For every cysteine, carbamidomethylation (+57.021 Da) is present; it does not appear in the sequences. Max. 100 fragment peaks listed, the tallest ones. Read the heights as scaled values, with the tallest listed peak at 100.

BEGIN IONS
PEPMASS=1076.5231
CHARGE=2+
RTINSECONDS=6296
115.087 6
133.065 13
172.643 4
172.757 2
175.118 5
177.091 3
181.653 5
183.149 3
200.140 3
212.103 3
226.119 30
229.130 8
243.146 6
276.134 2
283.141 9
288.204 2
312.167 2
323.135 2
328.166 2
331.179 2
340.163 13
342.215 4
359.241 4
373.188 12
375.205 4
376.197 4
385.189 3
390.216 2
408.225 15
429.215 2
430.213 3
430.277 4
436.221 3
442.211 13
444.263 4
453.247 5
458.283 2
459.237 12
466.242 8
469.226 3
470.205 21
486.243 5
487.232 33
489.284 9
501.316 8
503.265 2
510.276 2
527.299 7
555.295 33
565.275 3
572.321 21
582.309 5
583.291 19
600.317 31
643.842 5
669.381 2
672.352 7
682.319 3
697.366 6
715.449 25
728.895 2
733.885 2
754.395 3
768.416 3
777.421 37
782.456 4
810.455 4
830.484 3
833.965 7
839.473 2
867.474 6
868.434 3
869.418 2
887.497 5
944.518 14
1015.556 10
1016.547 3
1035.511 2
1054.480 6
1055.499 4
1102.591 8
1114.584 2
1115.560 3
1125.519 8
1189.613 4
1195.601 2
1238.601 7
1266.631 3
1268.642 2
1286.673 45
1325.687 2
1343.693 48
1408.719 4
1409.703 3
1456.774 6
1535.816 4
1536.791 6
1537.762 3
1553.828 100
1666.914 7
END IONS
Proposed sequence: NLCDLGAGLLAGESVTDGSFR (confidence 0.90)
PTMs: only the fixed ones | Elemental formula: C90H146N26O33S | Precursor mass error: +2.3 ppm | Bonds covered: 8 of 20 | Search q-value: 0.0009 | Protein match: Alcohol dehydrogenase B (adhB, P9WQC7) | Organism: Mycobacterium tuberculosis | Precursor neutral mass: 2151.032 Da
Matched peaks:
466.242	y(4)
1125.519	y(11)
1238.601	y(12)
1054.480	y(10)
1536.791	y(16)
175.118	y(1)
1408.719	y(14)
200.140	a(2)
682.319	y(6)
1266.631	b(13)-H2O
Apparently also in the isolation window: GGPQFLPLGPSSAGGDTIAAALR (2+, m/z 1077.07): b(3) 212.103, y(2) 288.204, b(4) 340.163, y(3) 359.241, y(4) 430.277, b(5) 487.232, y(5) 501.316, b(6) 600.317, b(7) 697.366, y(7) 715.449, b(8) 810.455, b(9) 867.474, y(9) 887.497, y(10) 944.518, y(11) 1015.556, y(12) 1102.591, y(13) 1189.613, y(14) 1286.673, y(15) 1343.693, y(16) 1456.774, y(17) 1553.828, y(18) 1666.914

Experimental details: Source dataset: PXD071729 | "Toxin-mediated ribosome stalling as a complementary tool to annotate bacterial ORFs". In terms of species, the sample is from Mycobacterium tuberculosis H37Rv. enzyme=trypsin. The instrument used was Orbitrap Eclipse.